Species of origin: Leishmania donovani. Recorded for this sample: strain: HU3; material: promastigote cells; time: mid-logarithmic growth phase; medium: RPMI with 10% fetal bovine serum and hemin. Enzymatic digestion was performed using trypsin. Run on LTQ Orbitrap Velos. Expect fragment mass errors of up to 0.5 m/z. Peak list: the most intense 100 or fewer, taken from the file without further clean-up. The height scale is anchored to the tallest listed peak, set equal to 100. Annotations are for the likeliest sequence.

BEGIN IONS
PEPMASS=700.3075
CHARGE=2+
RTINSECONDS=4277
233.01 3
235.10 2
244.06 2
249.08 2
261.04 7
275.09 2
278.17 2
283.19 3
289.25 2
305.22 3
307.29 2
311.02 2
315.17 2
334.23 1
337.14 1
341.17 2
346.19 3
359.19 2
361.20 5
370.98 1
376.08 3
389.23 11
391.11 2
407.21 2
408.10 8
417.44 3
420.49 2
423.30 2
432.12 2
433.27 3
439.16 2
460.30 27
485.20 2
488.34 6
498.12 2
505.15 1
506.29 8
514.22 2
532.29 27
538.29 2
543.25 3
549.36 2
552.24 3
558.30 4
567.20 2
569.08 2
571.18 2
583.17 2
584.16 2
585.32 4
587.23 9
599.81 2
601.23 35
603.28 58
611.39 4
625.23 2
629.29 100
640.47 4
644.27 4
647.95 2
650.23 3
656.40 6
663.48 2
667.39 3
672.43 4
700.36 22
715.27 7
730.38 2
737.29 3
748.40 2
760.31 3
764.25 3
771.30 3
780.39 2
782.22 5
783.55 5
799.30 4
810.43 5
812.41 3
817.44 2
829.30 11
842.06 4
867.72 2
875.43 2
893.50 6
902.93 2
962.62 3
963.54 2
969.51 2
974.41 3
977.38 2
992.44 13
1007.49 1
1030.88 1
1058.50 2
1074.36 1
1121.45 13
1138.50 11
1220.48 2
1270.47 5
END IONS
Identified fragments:
m/z 233.01: a2
m/z 261.04: b2
m/z 359.19: y3-NH3
m/z 376.08: y3
m/z 408.10: b3
m/z 543.25: a4
m/z 571.18: b4
m/z 601.23: y5
m/z 715.27: y6
m/z 771.30: a6
m/z 782.22: b6-NH3
m/z 799.30: b6
m/z 829.30: y7
m/z 974.41: y8-H2O
m/z 992.44: y8
m/z 1121.45: y9-H2O or b9-NH3
m/z 1138.50: b9
Possible peptides:
* MEFYNNPQNDK | confident, 99%
Modified residues: none | Chemical formula: C60H86N16O21S | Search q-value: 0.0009